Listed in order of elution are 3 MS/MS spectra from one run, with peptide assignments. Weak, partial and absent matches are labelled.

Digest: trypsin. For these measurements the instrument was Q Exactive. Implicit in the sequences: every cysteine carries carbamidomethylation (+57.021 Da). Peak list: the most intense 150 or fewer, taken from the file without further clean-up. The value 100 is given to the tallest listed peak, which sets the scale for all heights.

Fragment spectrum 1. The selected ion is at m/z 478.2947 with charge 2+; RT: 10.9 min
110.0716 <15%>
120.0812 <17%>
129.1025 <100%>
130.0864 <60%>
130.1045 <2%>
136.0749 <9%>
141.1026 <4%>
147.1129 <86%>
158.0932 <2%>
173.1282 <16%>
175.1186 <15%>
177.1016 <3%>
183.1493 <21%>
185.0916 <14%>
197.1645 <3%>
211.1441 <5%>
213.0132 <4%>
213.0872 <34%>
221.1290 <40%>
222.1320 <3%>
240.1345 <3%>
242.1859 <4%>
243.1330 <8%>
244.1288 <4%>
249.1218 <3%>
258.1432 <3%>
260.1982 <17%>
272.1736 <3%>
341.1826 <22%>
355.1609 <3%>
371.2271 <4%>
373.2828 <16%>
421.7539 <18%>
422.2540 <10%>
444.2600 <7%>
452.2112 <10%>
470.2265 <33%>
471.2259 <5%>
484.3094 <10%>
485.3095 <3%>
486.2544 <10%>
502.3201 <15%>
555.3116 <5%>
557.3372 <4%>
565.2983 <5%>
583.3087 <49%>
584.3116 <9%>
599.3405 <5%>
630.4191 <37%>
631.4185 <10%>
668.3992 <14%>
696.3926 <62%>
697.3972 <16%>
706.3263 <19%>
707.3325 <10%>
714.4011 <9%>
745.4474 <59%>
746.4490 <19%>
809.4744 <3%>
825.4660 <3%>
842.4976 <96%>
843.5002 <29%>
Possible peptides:
1. IPDKEILK | 98%
Fragment annotation: y1-H2O at 129.1025; y1-NH3 at 130.0864; y1-H2O iso1 at 130.1045; y1 at 147.1129; a2 at 183.1493; int(PD-CO) at 185.0916; b2 at 211.1441; int(PD) at 213.0872; int(KE-H2O) at 240.1345; y2-H2O at 242.1859; int(EI) at 243.1330; int(DK) at 244.1288; int(KE) at 258.1432; y2 at 260.1982; int(PDK) at 341.1826; int(KEI) at 371.2271; y3 at 373.2828; y7++ at 421.7539; y7++ iso1 at 422.2540; int(PDKE) at 470.2265; int(PDKE) iso1 at 471.2259; y4-H2O at 484.3094; y4-H2O iso1 at 485.3095; int(DKEI) at 486.2544; y4 at 502.3201; a5 at 555.3116; b5-H2O at 565.2983; b5 at 583.3087; b5 iso1 at 584.3116; y5 at 630.4191; y5 iso1 at 631.4185; a6 at 668.3992; b6 at 696.3926; b6 iso1 at 697.3972; y6 at 745.4474; y6 iso1 at 746.4490; b7 at 809.4744; y7-NH3 at 825.4660; y7 at 842.4976; y7 iso1 at 843.5002

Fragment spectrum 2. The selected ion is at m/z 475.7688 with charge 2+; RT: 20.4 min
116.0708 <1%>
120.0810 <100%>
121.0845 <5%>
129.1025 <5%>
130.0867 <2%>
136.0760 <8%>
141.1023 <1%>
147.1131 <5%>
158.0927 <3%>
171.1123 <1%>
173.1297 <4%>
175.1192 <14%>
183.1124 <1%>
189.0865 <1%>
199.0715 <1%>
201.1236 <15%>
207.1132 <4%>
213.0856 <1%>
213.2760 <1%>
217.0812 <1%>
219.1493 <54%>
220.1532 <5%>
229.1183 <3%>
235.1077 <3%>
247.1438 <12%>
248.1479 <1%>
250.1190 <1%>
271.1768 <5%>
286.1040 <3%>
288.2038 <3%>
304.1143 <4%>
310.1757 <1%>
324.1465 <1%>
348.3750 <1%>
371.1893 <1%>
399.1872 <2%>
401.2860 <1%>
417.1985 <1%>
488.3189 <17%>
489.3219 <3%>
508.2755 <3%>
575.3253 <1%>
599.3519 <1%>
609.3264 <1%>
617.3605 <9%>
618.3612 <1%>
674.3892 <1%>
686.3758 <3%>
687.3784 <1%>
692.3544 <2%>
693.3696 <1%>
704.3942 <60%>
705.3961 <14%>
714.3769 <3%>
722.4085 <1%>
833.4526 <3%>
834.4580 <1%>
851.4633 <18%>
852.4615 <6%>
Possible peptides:
1. VFSESILR | 99%
Fragment annotation: immonium F at 120.0810; immonium F iso1 at 121.0845; y1-NH3 at 158.0927; int(SI-CO) at 173.1297; y1 at 175.1192; int(SI-H2O) at 183.1124; int(SE-CO) at 189.0865; int(SE-H2O) at 199.0715; int(SI) at 201.1236; int(FS-CO) at 207.1132; int(SE) at 217.0812; a2 at 219.1493; a2 iso1 at 220.1532; int(FS) at 235.1077; b2 at 247.1438; b2 iso1 at 248.1479; y2-NH3 at 271.1768; int(SES-H2O) at 286.1040; y2 at 288.2038; int(SES) at 304.1143; y3 at 401.2860; int(SESI) at 417.1985; y4 at 488.3189; y4 iso1 at 489.3219; y5-H2O at 599.3519; y5 at 617.3605; y5 iso1 at 618.3612; y6 at 704.3942; y6 iso1 at 705.3961; y7-H2O at 833.4526; y7-H2O iso1 at 834.4580; y7 at 851.4633; y7 iso1 at 852.4615

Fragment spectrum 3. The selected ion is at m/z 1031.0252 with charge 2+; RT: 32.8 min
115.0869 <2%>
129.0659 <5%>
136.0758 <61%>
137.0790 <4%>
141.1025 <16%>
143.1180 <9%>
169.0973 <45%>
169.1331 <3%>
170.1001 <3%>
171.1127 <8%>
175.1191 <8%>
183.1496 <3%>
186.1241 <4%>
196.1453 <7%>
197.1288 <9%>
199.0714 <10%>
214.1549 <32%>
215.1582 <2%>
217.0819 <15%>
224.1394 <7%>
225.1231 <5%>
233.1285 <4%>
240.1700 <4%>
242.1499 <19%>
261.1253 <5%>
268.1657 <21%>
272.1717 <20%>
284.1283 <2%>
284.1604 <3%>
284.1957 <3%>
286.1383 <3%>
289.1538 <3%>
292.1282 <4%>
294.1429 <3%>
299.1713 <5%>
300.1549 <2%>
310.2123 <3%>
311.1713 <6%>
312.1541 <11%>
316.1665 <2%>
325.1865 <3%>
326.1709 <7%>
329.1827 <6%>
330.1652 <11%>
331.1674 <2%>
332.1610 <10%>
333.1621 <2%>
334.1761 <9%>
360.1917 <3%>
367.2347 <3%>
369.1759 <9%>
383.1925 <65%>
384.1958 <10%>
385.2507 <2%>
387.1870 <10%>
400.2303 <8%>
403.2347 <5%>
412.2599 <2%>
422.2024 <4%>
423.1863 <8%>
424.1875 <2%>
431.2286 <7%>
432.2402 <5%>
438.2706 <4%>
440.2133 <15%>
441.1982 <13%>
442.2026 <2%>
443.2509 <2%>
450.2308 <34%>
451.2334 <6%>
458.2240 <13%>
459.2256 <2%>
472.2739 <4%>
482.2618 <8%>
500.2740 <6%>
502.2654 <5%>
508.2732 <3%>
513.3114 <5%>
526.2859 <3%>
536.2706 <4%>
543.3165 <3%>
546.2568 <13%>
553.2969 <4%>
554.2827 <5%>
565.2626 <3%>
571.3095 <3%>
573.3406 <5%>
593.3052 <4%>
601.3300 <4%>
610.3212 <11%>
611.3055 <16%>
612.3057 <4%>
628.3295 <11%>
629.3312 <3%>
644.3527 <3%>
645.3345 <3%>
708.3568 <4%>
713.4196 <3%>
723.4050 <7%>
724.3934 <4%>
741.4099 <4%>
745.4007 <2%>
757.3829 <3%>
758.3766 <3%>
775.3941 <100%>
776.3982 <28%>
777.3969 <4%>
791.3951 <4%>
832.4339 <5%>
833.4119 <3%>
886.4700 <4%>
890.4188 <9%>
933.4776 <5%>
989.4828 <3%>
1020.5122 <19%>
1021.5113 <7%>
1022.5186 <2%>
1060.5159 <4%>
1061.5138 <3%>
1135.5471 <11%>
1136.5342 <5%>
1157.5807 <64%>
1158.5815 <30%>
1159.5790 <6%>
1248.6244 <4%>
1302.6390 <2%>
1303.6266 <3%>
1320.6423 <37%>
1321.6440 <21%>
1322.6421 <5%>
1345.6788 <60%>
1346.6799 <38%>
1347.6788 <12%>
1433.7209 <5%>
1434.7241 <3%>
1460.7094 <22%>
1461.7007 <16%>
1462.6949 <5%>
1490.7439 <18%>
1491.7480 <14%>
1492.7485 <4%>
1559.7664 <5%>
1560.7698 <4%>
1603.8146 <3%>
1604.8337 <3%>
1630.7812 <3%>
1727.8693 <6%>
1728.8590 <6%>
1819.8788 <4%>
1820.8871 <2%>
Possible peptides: unknown
Seems to contain ions of: GIYPAVDPLDSTSTMLQPR, charge 2, m/z 1031.02; its peaks: b2 at 171.1127; y1 at 175.1191; y2 at 272.1717; b3 at 334.1761; y3 at 400.2303; b4 at 431.2286; b5 at 502.2654; y4 at 513.3114; b6 at 601.3300; y5 at 644.3527; y6 at 745.4007; y7 at 832.4339; y8 at 933.4776; y9 at 1020.5122; y10 at 1135.5471; y11 at 1248.6244; y12 at 1345.6788; y13 at 1460.7094; y14 at 1559.7664; y16 at 1727.8693